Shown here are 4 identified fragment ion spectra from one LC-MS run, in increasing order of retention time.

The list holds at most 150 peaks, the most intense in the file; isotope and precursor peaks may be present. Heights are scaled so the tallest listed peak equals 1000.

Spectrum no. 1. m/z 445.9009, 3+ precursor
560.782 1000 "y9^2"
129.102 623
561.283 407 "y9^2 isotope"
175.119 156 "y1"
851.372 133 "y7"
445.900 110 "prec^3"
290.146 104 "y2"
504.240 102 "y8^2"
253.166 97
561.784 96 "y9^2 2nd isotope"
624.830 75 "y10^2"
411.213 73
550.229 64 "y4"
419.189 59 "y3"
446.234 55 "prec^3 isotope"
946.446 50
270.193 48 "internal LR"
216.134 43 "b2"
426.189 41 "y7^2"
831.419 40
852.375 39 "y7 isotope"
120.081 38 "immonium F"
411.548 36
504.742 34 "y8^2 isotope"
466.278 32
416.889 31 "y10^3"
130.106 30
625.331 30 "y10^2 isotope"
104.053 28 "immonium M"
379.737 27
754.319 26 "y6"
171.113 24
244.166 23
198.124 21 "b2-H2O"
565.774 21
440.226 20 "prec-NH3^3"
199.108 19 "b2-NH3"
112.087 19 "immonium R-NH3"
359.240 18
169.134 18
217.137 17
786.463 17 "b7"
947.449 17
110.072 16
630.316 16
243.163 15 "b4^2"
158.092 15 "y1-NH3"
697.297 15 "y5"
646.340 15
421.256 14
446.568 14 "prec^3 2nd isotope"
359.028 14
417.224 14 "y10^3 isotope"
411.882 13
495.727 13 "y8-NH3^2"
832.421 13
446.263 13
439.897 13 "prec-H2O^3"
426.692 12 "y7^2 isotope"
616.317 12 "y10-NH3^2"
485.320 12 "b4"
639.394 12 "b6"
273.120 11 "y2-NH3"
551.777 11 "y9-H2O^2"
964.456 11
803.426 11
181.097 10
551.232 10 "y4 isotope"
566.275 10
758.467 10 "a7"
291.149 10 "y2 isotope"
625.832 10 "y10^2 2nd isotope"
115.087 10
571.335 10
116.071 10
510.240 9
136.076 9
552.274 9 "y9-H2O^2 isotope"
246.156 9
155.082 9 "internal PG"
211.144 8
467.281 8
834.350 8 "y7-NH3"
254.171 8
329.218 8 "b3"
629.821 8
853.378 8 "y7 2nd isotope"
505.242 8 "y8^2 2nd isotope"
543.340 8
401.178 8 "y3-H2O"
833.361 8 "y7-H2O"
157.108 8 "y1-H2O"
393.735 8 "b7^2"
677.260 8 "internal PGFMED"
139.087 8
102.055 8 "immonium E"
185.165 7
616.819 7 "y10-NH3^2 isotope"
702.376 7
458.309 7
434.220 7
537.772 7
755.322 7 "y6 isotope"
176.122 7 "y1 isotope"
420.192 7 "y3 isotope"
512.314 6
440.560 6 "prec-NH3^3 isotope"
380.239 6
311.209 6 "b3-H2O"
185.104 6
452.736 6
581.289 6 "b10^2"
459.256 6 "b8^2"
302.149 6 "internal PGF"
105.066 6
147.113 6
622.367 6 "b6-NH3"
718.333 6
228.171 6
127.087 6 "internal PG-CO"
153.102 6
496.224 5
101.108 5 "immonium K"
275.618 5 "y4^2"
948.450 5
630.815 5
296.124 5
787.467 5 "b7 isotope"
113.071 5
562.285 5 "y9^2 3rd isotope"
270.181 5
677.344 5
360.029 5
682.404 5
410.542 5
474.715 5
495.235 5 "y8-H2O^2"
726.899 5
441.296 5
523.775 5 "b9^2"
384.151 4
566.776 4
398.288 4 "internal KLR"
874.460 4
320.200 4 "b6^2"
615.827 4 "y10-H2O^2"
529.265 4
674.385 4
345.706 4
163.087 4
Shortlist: {"SKLRPGFMEDR": "firm"}
Modified residues: none | Chemical formula: C57H94N18O17S

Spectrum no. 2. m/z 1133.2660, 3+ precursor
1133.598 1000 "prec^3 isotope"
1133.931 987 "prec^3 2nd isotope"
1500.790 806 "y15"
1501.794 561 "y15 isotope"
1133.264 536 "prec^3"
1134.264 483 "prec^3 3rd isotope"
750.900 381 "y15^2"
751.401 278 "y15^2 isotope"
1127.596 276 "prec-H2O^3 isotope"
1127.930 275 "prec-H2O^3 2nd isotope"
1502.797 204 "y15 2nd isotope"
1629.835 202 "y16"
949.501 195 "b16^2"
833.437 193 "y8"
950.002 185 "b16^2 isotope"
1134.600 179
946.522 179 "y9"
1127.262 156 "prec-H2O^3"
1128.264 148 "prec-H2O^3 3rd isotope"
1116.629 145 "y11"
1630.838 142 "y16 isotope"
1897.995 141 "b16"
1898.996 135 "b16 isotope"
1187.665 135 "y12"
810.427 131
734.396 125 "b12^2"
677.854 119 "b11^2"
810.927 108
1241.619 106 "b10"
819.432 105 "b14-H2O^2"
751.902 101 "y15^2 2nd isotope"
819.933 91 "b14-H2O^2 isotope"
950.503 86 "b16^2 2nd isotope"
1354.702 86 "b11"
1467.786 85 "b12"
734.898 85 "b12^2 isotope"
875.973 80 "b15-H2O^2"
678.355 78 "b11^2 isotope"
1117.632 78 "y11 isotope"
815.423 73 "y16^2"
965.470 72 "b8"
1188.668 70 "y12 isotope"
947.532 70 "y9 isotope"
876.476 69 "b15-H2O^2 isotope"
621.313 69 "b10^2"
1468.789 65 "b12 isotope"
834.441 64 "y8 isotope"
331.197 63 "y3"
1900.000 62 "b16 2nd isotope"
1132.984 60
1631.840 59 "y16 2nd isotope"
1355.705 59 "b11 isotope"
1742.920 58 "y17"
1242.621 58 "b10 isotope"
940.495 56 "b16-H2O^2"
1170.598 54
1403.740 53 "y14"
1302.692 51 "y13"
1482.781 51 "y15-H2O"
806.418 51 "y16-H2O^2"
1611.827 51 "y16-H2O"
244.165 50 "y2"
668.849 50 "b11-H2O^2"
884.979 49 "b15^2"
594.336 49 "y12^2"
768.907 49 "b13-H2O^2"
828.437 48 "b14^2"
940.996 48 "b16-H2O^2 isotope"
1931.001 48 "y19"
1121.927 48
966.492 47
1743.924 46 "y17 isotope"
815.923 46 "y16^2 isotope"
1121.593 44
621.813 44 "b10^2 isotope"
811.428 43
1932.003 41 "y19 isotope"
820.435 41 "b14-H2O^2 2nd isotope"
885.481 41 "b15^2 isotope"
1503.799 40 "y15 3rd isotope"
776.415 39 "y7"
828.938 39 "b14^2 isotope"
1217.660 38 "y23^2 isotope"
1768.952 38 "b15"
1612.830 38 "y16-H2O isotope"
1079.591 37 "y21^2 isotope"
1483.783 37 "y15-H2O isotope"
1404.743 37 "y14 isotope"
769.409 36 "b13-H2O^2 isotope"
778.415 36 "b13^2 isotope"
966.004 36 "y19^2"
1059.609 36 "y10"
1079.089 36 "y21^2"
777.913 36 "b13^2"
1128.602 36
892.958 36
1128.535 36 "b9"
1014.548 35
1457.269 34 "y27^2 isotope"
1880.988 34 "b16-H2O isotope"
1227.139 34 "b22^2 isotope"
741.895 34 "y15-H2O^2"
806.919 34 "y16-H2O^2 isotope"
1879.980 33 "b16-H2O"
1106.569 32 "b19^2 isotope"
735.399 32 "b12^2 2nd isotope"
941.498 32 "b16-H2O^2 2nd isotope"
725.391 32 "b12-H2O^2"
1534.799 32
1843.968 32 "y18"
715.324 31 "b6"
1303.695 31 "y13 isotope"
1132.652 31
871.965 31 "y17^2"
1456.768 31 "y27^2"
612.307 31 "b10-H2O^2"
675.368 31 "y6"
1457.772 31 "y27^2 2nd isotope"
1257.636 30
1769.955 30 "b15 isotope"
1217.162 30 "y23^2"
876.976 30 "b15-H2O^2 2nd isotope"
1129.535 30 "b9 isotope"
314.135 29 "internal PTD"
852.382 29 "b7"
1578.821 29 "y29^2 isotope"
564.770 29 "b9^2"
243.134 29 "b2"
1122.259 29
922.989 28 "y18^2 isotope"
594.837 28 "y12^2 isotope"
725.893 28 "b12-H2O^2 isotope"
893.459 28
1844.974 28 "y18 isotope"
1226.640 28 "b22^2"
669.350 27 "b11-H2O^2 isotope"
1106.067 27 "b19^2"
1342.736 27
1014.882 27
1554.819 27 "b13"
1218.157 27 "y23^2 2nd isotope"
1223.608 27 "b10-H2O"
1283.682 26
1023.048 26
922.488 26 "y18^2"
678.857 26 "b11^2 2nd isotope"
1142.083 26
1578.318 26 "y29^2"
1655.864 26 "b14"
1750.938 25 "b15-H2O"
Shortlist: {"EIDKNDHLYILLSTLEPTDAGILGTTKDSPK": "firm"}
Modified residues: none | Chemical formula: C150H245N37O52

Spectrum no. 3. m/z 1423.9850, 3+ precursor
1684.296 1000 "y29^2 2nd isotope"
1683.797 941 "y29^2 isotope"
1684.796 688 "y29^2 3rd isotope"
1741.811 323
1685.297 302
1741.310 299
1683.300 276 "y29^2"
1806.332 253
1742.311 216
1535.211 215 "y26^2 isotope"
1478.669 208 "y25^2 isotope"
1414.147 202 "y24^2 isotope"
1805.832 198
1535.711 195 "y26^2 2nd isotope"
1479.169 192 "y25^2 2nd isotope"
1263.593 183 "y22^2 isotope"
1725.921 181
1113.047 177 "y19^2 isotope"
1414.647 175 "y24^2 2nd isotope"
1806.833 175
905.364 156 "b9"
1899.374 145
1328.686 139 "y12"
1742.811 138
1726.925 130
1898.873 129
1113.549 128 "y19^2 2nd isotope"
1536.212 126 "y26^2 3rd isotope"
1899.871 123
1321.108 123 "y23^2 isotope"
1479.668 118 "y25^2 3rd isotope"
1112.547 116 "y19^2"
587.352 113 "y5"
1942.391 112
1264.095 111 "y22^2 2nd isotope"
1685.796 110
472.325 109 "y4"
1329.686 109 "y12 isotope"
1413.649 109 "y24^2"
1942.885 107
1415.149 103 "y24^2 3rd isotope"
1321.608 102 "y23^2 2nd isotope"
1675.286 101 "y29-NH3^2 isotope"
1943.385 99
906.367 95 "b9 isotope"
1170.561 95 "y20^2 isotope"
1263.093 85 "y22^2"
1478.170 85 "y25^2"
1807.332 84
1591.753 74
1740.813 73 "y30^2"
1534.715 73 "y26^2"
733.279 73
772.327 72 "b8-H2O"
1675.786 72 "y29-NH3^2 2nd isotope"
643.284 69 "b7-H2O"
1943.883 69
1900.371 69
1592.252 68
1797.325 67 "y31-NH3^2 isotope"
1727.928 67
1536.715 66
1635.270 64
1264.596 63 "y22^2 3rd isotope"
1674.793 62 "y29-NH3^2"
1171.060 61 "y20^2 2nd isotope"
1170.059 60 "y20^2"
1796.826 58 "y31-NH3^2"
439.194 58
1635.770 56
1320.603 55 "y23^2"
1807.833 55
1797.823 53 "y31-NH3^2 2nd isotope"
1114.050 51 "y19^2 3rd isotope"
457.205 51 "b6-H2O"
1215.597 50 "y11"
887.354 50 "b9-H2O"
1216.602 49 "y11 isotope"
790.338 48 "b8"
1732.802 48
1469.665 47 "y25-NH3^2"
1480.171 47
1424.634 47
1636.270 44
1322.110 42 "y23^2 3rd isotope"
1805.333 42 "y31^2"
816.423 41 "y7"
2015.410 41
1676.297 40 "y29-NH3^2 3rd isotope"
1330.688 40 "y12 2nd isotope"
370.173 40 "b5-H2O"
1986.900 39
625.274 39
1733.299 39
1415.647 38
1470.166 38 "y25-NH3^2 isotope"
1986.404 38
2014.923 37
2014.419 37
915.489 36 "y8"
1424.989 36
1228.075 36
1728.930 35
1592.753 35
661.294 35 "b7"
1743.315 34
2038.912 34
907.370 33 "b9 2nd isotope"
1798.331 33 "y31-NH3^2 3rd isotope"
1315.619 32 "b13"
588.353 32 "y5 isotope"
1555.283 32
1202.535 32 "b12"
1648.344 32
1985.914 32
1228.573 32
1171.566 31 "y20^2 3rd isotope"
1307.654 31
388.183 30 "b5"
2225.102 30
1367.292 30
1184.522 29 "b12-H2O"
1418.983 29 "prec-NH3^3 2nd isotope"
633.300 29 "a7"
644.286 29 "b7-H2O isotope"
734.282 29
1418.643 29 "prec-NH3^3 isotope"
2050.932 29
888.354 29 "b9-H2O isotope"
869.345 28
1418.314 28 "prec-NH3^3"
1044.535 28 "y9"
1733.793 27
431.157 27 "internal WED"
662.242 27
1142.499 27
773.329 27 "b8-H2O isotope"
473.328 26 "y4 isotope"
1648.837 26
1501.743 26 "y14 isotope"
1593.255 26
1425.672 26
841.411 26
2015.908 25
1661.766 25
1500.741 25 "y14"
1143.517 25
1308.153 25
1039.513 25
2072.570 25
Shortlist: {"TAAGSSWEDPSLLEWDADDFRIFC[Carbamidomethyl]GDLGNEVNDDILAR": "firm"}
Modified residues: carbamidomethylation on C24 | Chemical formula: C185H273N49O66S

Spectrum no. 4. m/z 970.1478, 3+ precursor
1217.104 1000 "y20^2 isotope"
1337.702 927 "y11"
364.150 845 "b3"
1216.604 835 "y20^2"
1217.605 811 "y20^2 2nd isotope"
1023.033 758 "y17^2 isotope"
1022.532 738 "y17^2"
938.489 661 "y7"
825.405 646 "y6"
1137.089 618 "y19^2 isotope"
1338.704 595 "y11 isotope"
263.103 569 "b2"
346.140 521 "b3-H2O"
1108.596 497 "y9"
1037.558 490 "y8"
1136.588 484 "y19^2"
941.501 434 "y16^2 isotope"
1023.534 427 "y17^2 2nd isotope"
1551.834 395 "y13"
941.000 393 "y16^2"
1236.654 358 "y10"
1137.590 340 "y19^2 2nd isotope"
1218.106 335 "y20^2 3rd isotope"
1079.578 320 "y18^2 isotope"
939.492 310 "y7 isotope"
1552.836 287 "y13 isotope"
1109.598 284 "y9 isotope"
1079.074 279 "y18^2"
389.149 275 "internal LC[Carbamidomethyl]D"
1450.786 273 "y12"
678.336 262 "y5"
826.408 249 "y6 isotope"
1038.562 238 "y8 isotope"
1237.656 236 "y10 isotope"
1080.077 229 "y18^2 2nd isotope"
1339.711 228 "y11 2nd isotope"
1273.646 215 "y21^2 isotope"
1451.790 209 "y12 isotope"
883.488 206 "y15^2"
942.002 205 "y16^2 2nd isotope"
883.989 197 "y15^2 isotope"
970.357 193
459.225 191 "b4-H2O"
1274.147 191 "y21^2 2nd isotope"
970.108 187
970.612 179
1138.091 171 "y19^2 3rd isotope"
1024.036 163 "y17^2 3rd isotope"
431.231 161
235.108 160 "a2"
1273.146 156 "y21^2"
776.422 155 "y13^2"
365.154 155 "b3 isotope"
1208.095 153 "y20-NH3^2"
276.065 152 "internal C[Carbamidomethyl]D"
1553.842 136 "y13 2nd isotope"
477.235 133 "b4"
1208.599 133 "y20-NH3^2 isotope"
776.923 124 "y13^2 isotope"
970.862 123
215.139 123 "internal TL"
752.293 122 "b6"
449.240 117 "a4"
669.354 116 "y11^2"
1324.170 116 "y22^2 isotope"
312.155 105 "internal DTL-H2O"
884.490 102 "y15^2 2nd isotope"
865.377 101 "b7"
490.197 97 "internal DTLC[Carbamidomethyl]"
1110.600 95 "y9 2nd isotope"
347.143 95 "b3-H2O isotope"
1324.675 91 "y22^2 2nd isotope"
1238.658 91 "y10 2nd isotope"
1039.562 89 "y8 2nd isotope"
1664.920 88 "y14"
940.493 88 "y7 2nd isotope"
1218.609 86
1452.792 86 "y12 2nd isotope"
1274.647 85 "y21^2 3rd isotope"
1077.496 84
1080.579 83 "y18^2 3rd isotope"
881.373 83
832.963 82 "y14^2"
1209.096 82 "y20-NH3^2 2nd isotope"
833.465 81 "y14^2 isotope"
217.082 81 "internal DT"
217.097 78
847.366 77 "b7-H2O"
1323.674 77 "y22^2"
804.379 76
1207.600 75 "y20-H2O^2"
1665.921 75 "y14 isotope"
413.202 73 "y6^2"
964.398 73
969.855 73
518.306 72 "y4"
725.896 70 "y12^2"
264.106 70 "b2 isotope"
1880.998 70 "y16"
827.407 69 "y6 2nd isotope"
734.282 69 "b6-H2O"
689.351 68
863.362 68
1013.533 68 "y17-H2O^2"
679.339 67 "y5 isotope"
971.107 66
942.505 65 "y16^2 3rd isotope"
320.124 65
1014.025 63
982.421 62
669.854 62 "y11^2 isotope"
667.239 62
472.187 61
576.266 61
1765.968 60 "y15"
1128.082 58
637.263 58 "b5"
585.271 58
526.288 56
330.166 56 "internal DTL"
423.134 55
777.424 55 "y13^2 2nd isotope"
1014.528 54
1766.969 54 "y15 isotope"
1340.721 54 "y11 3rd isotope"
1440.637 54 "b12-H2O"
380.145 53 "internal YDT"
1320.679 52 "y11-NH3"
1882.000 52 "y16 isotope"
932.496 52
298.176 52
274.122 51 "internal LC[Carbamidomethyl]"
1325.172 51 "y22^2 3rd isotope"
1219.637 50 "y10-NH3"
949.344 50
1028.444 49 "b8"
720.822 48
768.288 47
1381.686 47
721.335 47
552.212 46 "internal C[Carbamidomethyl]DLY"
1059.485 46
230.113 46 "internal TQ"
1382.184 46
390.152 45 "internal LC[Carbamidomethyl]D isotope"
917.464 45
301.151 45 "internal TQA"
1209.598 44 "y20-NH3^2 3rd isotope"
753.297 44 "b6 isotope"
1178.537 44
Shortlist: {"FDTLC[Carbamidomethyl]DLYDTLTITQAVIFC[Carbamidomethyl]NTKR": "firm"}
Modified residues: carbamidomethylation on C5 and carbamidomethylation on C20 | Chemical formula: C128H202N32O41S2

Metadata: The sample is from Homo sapiens. Recorded for this sample: strain: HEK293T; material: cells; treatment: MAGED2 R446C bait; genotype: MAGED2 R446C. Proteins were proteolysed with trypsin. Fragmented using HCD.